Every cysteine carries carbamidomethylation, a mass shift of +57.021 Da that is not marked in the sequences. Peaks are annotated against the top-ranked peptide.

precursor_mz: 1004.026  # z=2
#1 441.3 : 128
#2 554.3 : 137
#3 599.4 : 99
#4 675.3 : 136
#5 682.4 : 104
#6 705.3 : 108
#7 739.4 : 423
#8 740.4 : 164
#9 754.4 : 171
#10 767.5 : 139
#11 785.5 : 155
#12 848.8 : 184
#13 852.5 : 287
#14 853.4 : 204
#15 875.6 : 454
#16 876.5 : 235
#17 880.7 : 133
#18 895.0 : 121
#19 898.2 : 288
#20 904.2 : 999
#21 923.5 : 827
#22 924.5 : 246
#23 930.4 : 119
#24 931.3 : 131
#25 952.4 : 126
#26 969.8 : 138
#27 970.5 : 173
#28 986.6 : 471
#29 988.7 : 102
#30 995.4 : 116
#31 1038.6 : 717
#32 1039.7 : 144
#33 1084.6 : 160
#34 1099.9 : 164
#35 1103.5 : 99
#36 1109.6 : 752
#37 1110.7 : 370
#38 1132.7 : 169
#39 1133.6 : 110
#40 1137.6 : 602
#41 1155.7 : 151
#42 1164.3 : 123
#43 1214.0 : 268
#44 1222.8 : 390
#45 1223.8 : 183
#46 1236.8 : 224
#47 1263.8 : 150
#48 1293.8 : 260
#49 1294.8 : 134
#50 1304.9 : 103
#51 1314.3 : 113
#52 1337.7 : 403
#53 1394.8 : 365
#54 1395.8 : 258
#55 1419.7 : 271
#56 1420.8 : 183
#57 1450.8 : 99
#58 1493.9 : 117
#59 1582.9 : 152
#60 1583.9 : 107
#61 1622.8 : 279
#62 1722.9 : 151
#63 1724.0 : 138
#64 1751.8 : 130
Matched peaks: 441.3 [y3], 554.3 [y4], 682.4 [y5], 739.4 [y6], 740.4 [y6 isotope], 767.5 [b8-H2O], 785.5 [b8], 852.5 [y7], 904.2 [y17²⁺], 923.5 [y8], 924.5 [y8 isotope], 995.4 [precursor-H2O²⁺], 1038.6 [y9], 1039.7 [y9 isotope], 1084.6 [b11], 1109.6 [y10], 1110.7 [y10 isotope], 1137.6 [b12-H2O], 1155.7 [b12], 1222.8 [y11], 1223.8 [y11 isotope], 1293.8 [y12], 1294.8 [y12 isotope], 1394.8 [y13], 1395.8 [y13 isotope], 1493.9 [y14], 1622.8 [y15], 1722.9 [b17], 1724.0 [b17 isotope]
Suggested sequence: LSPSEVTAIADALGQLRHE
How sure: very strong
Explained intensity: 59%; From protein: Uncharacterized protein (NWMN_1818, A0A0H3KDS2); Species: Staphylococcus aureus; Neutral mass: 2006.037 Da; Order not shown by the fragments: L1-S2, P3-S4, H18-E19

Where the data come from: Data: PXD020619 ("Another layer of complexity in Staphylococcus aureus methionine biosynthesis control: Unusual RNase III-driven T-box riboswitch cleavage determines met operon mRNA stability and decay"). The sample material stems from Staphylococcus aureus subsp. aureus str. Newman. Sample details: strain: Newman; material: cells; medium: chemically defined medium without methionine; treatment: methionine addition after methionine deprivation; dose: 10 mM methionine; time: 240 min after methionine addition; method: Orbitrap Elite, label-free. Peptides were generated by digestion with trypsin. Method used for fragmentation: CID. Low-resolution MS/MS; allow 0.5 m/z on fragment masses.